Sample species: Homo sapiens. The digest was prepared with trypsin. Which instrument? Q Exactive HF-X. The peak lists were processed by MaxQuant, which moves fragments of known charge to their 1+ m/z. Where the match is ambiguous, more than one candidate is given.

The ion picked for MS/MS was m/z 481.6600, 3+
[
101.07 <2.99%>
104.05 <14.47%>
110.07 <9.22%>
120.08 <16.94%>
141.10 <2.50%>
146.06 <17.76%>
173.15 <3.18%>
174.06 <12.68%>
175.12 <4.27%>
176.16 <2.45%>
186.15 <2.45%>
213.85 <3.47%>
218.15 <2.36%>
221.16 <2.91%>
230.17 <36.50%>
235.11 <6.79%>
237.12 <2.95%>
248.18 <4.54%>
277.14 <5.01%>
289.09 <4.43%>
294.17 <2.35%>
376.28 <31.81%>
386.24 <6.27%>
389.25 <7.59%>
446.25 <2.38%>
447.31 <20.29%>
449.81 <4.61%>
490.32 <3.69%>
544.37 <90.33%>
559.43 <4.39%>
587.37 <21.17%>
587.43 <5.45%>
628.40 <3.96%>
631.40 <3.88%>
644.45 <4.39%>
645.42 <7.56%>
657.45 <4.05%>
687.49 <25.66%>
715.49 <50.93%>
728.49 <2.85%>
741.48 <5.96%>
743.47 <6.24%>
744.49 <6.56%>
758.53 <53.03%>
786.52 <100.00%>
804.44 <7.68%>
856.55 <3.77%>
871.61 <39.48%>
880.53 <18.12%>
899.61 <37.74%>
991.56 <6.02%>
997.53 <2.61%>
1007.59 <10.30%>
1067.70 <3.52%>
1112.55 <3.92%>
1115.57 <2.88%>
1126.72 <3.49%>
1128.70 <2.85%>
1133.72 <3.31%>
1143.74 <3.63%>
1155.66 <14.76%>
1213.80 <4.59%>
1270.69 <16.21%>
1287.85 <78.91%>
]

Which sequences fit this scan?
1. [+229.1629]-K[+229.1629]GAAIPAK[+229.1629] (firm)

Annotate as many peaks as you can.
376.28 [y1], 447.31 [y2], 544.37 [y3], 657.45 [y4], 728.49 [y5], 856.55 [y7], 587.43 [b1], 644.45 [b2], 715.49 [b3], 786.52 [b4], 899.61 [b5], 1067.70 [b7], 490.32 [b6-NH3++], 559.43 [a1], 687.49 [a3], 758.53 [a4], 871.61 [a5], 230.17 [whole tag]